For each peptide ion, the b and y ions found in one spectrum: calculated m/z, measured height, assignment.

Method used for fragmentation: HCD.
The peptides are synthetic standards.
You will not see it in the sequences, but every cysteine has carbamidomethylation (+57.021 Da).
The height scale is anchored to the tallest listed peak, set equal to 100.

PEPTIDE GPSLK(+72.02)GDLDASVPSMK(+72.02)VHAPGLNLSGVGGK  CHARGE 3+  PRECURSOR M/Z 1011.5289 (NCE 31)
147.1128 47 y1
204.1343 41 y2
242.1135 23 b3
261.1557 18 y3
366.2060 37 y8²⁺
417.2456 5 y5
504.2776 46 y6
535.3036 8 y12²⁺
555.3137 41 b5
603.8331 64 y13²⁺
612.3351 42 b6
753.4254 16 y15²⁺
840.4462 2 b8
862.4616 10 y17²⁺
864.4296 4 b16²⁺
910.9880 67 y18²⁺
960.5222 36 y19²⁺
982.4933 31 b18²⁺
998.5629 65 y11
1004.0382 100 y20²⁺
1018.0119 18 b19²⁺
1039.5568 22 y21²⁺
1069.6000 92 y12
1097.0703 53 y22²⁺
1113.5422 45 b11
1206.6589 10 y13
1212.6107 17 b12
1239.6365 73 y25²⁺
1305.7274 5 y14
1308.6705 9 b25²⁺
1309.6635 13 b13
1339.6946 99 y26²⁺
1439.7526 6 y28²⁺
1723.9160 2 y17

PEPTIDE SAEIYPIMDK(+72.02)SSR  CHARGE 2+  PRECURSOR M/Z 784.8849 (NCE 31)
159.0764 37 b2
175.1190 14 y1
262.1510 5 y2
288.1190 72 b3
349.1830 2 y3
401.2031 20 b4
454.7289 1 y7²⁺
503.2553 15 y8²⁺
549.2991 12 y4
564.2664 5 b5
584.7870 7 y9²⁺
654.3130 1 b11²⁺
661.3192 1 b6
664.3260 5 y5
795.3665 10 y6
905.4437 1 b8
908.4506 9 y7
1005.5034 100 y8
1168.5667 38 y9
1281.6508 6 y10
1307.6188 1 b11
1410.6934 1 y11

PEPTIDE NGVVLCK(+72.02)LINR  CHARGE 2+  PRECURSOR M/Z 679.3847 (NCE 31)
172.0717 58 b2
175.1190 100 y1
271.1401 85 b3
289.1619 22 y2
370.2085 8 b4
402.2459 16 y3
422.2233 2 b7²⁺
494.7841 2 y7²⁺
515.3300 10 y4
593.8525 3 y9²⁺
715.4461 21 y5
843.4393 2 b7
875.4767 7 y6
1243.7191 2 y10

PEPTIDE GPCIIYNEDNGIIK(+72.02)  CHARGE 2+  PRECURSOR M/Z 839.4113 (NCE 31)
155.0815 58 b2
315.1122 20 b3
428.1962 27 b4
541.2803 7 b5
569.2748 3 y9²⁺
860.4360 22 y7
974.4789 61 y8
1137.5422 100 y9
1250.6263 95 y10
1363.7103 19 y11
1620.7938 1 y13

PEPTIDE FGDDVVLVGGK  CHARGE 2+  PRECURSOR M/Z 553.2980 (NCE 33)
147.1128 36 y1
204.1343 15 y2
205.0972 59 b2
261.1557 100 y3
320.1241 22 b3
360.2242 63 y4
435.1510 33 b4
473.3082 63 y5
534.2195 8 b5
572.3766 84 y6
671.4450 29 y7
786.4720 28 y8
901.4989 45 y9
958.5204 85 y10

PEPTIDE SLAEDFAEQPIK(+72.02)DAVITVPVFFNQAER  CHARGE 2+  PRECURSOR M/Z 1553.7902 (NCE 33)
175.1190 6 y1
201.1234 3 b2
272.1605 3 b3
304.1616 2 y2
375.1987 1 y3
401.2031 2 b4
503.2572 3 y4
516.2300 3 b5
617.3002 5 y5
663.2985 3 b6
734.3356 5 b7
764.3686 6 y6
863.3781 4 b8
911.4370 8 y7
953.5071 1 y16²⁺
991.4367 4 b9
1088.4895 1 b10
1107.5582 100 y9
1201.5735 1 b11
1206.6266 15 y10
1307.6743 27 y11
1420.7583 20 y12
1519.8268 7 y13
1590.8639 9 y14
1705.8907 6 y15
1906.0068 2 y16

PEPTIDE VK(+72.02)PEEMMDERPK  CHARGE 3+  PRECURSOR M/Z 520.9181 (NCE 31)
147.1128 9 y1
244.1656 12 y2
265.1583 4 y4²⁺
300.1918 50 b2
322.6718 3 y5²⁺
388.1920 10 y6²⁺
397.2445 1 b3
400.2667 8 y3
453.7122 4 y7²⁺
518.2335 2 y8²⁺
526.2871 3 b4
529.3093 35 y4
582.7548 6 y9²⁺
631.2812 100 y10²⁺
644.3362 48 y5
655.3297 15 b5
731.3392 6 y11²⁺
775.3767 35 y6
786.3702 7 b6
906.4172 22 y7
1035.4598 24 y8
1164.5023 13 y9
1261.5552 1 y10

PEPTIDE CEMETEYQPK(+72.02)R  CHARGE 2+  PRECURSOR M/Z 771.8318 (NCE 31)
175.1190 100 y1
290.0805 1 b2
375.2350 31 y2
472.2878 50 y3
497.2536 2 y7²⁺
561.7749 1 y8²⁺
600.3464 17 y4
627.2952 3 y9²⁺
691.8165 1 y10²⁺
763.4097 46 y5
892.4523 16 y6
993.5000 24 y7
1122.5426 22 y8
1253.5830 15 y9